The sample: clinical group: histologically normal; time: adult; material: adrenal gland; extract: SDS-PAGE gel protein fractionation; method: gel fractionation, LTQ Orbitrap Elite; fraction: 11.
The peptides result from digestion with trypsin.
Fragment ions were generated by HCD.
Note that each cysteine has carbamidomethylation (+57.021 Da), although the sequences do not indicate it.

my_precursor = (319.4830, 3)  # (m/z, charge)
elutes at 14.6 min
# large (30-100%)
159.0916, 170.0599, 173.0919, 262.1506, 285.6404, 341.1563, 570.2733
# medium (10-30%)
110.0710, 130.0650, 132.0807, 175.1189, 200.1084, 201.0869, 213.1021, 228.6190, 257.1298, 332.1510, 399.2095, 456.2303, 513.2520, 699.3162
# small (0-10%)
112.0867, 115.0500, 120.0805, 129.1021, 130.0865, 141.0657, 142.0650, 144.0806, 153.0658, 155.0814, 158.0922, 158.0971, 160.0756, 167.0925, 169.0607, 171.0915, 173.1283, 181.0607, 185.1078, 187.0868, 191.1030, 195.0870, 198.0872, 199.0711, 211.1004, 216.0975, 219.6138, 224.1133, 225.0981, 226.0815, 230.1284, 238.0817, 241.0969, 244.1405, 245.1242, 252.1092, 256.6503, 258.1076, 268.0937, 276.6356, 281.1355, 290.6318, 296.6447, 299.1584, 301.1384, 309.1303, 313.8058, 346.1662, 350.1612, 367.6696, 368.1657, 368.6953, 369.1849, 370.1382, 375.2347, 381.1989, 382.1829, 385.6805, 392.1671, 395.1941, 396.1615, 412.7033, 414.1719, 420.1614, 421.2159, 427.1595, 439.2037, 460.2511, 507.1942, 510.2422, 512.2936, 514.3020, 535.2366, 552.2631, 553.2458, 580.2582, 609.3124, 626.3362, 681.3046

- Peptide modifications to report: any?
  None.

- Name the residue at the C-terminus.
  That is arginine (R).

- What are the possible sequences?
  WAEGGGHSR [99%]

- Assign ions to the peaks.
  175.1189 y(1)+
262.1506 y(2)+
399.2095 y(3)+
200.1084 y(3)++
456.2303 y(4)+
228.6190 y(4)++
513.2520 y(5)+
257.1298 y(5)++
570.2733 y(6)+
285.6404 y(6)++
699.3162 y(7)+
350.1612 y(7)++
385.6805 y(8)++
158.0922 y(1)-NH3+
244.1405 y(2)-H2O+
245.1242 y(2)-NH3+
381.1989 y(3)-H2O+
382.1829 y(3)-NH3+
191.1030 y(3)-H2O++
439.2037 y(4)-NH3+
219.6138 y(4)-H2O++
552.2631 y(6)-H2O+
553.2458 y(6)-NH3+
276.6356 y(6)-H2O++
681.3046 y(7)-H2O+
341.1563 y(7)-H2O++
230.1284 a(2)+
313.8058 prec-NH3+++
115.0500 internal GG
167.0925 internal GH-CO
173.0919 internal AE-CO
195.0870 internal GH
201.0869 internal AE
225.0981 internal HS
252.1092 internal GGH
258.1076 internal AEG
309.1303 internal GGGH
110.0710 Imm-H
112.0867 Imm-R-NH3
159.0916 Imm-W

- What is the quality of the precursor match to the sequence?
  The deviation from the calculated m/z of 319.4826 is +1.2 ppm.

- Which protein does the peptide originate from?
  Secretogranin-1 (CHGB, P05060), residues 123 to 131.